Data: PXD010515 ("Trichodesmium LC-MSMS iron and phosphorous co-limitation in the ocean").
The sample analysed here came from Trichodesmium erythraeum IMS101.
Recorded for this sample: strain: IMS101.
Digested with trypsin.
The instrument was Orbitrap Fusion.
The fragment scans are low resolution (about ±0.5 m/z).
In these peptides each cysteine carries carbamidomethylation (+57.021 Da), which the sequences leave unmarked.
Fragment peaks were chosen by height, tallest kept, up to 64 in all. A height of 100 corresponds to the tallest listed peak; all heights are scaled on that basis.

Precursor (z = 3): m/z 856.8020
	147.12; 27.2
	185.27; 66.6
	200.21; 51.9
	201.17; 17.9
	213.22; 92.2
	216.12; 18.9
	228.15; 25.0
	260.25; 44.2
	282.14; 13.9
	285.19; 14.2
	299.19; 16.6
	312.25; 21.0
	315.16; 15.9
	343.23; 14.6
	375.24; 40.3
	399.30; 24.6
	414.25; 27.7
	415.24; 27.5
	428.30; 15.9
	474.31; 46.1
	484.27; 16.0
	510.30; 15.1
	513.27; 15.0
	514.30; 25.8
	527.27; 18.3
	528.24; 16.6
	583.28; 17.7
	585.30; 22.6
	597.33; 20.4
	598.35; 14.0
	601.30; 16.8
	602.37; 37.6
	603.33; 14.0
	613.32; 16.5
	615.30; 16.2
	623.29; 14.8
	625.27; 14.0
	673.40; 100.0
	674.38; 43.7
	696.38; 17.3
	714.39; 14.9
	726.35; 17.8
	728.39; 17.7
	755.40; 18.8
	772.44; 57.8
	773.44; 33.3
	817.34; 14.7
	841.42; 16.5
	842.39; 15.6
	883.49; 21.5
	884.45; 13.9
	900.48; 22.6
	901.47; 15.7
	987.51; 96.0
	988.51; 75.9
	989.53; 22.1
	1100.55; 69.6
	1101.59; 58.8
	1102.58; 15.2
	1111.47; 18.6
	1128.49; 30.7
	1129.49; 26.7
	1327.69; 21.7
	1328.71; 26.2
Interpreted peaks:
  147.12 y1
  185.27 a2
  200.21 b4++
  213.22 b2
  260.25 y2
  312.25 b3
  375.24 y3
  399.30 b4
  474.31 y4
  514.30 b5
  583.28 b6-H2O
  585.30 y5-NH3
  601.30 b6
  602.37 y5
  603.33 y5 M+1
  673.40 y6
  674.38 y6 M+1
  696.38 b7-H2O
  714.39 b7
  755.40 y7-NH3
  772.44 y7
  773.44 y7 M+1
  883.49 y8-NH3
  884.45 y8-NH3 M+1
  900.48 y8
  901.47 y8 M+1
  987.51 y9
  988.51 y9 M+1
  1100.55 y10
  1101.59 y10 M+1
  1111.47 b11-NH3
  1128.49 b11
  1129.49 b11 M+1
  1327.69 y12
Sequences that fit:
- VLVSDSIDQNGINILSQVAQVDIK: 99%
Modifications: none
Molecular formula: C111H190N30O39
Calculated monoisotopic mass: 2567.3806 Da
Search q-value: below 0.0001
Protein match: D-3-phosphoglycerate dehydrogenase (Tery_4196, Q10X24)
Species: Trichodesmium erythraeum
Order not shown by the fragments: V1-L2, D8-G11, N13-I14